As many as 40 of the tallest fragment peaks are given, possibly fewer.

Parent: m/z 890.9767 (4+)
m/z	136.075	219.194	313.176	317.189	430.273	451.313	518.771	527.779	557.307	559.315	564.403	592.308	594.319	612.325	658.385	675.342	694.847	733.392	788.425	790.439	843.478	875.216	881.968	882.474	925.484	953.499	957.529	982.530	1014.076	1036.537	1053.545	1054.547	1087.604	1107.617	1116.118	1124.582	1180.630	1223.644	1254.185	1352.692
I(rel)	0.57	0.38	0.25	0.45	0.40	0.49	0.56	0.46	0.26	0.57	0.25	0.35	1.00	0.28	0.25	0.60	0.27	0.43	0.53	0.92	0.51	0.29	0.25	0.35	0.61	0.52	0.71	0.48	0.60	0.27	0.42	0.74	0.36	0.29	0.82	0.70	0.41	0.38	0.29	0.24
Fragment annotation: 451.313 -> y1+, 564.403 -> y2+, 982.530 -> y6+, 843.478 -> y10++, 957.529 -> y12++, 1014.076 -> y13++, 1087.604 -> y14++, 1116.118 -> y15++, 1180.630 -> y16++, 1254.185 -> y17++, 594.319 -> b3+, 790.439 -> b5+, 953.499 -> b6+, 1054.547 -> b7+, 1107.617 -> y15-NH3++, 1036.537 -> b7-H2O+, 136.075 -> imm(Y)
Top hit: (itraq8)-CSVPVYTFEGFLDLGK(itraq8)DVSDTDLK(itraq8)
Estimated probability: 99%
PTMs: an iTRAQ 8-plex tag on the N-terminus, an iTRAQ 8-plex tag on K16 and an iTRAQ 8-plex tag on K24
Share of listed intensity explained: 50%
Bonds covered: 13 of 23
Neutral mass: 3559.878 Da
Order not fixed by the main ion series: C1-V3, P4-V5, D13-L14, G15-V18, S19-D22

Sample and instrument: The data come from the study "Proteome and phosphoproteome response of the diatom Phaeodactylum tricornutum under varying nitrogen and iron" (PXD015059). The sample was obtained from Phaeodactylum tricornutum. Conditions of this sample: material: cells. Digestion was done with trypsin. Instrument = LTQ Orbitrap Velos.